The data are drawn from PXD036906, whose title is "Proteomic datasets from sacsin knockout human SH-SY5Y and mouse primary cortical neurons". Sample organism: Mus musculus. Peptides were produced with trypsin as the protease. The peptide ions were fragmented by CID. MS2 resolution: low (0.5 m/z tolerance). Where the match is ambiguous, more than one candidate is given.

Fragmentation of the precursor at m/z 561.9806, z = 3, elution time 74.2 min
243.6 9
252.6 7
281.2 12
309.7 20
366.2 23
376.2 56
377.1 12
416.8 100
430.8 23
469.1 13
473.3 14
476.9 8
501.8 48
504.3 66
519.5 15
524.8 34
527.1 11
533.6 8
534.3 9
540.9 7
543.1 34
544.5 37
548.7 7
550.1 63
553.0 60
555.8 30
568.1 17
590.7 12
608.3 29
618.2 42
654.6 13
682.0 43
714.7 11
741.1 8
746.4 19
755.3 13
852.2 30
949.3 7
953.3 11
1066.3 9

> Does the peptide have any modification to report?
Yes, the peptide bears a TMT 6/10/11-plex tag on K14.

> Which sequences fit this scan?
SSFFVNGLTLGGQK[TMT6plex]
Confidence in the match: near certain, 99%
Other contenders: none

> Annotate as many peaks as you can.
y6++ (416.8); y2 (504.3); b11-H2O++ (553.0); y1 (376.2); y8++ (501.8); y11++ (682.0); y4 (618.2); y3-H2O (543.1); b10-H2O++ (524.8); prec-H2O+++ (555.8); b8 (852.2); y10++ (608.3); y5++ (366.2); y4++ (309.7); y12-H2O++ (746.4); b5 (568.1); y7++ (473.3); b4 (469.1); y12++ (755.3); b13++ (654.6); b12++ (590.7); y1 M+1 (377.1); y3++ (281.2); b9 (953.3); b10++ (534.3); b10 (1066.3); y2++ (252.6)

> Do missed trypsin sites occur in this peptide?
No missed cleavages.

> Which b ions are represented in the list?
b4, b5, b8, b9, b10, b12 and b13.

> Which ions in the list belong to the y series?
y1, y2, y3, y4, y5, y6, y7, y8, y10, y11 and y12.

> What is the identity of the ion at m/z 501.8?
The ion observed at m/z 501.8 is y8++. It represents the last 8 residues (GLTLGGQK), charge 2+.